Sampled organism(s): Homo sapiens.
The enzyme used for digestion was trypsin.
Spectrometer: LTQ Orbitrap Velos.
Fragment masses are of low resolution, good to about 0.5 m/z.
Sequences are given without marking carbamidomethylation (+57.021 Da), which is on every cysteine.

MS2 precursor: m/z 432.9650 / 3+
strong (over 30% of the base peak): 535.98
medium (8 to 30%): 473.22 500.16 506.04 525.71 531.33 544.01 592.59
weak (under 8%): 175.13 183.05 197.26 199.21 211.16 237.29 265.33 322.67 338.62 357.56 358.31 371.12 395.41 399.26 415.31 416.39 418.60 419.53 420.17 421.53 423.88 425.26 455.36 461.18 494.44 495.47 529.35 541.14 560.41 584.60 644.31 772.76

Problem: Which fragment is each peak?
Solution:
535.98: y9++
592.59: y10++
199.21: a2+
529.35: y4+
644.31: y5+
175.13: y1+

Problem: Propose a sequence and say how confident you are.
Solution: LLGKLKDIIKR (near certain, 99%)

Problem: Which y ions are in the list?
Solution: y1, y4, y5, y9 and y10.

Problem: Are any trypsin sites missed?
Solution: 3 left uncut: after K4, K6 and K10.

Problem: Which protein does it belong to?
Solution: SWI/SNF complex subunit SMARCC2 (SMARCC2, Q8TAQ2), residues 152 to 162.